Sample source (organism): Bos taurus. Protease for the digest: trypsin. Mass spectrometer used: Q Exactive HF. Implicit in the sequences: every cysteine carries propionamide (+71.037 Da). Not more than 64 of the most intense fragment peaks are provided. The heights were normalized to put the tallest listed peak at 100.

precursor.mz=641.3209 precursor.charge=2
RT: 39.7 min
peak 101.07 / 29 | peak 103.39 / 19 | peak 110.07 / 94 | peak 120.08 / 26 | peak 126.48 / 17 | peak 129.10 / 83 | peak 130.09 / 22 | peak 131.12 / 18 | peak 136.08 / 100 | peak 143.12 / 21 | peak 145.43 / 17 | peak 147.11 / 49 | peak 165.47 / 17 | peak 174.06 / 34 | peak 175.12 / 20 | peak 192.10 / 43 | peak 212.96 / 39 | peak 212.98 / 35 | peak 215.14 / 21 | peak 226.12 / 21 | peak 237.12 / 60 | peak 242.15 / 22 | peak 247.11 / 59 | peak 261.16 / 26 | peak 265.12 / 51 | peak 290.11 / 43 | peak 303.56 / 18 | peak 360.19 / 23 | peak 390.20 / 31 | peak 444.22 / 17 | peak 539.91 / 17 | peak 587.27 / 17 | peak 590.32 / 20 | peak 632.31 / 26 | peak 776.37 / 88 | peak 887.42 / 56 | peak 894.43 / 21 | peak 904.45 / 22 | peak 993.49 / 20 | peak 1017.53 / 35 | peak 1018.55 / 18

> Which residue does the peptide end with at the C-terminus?
That is lysine (K).

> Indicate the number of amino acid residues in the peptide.
Residue count: 11.

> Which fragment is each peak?
y(1) = 147.11, y(2) = 261.16, y(3) = 390.20, y(5) = 590.32, y(7) = 776.37, y(8) = 904.45, y(9) = 1017.53, b(2) = 265.12, y(1)-H2O = 129.10, y(1)-NH3 = 130.09, y(8)-NH3 = 887.42, b(2)-H2O = 247.11, b(3)-H2O = 360.19, a(2) = 237.12, parent-H2O++ = 632.31, internal TL = 215.14, internal LQ = 242.15, imm Q = 101.07, imm Y = 136.08

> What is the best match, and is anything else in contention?
YTLQGESLENK
Assignment confidence: very strong, 99%

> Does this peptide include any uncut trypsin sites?
Missed cleavages: none.

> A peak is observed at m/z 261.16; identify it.
The ion observed at m/z 261.16 is y(2). It represents the last 2 residues (NK), charge 1+.

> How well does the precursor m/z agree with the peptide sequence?
The error is +1.9 ppm, given a calculated m/z of 641.3197.

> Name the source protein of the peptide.
von Willebrand factor A domain-containing protein 5A (VWA5A, F1N0E6), residues 520 to 530.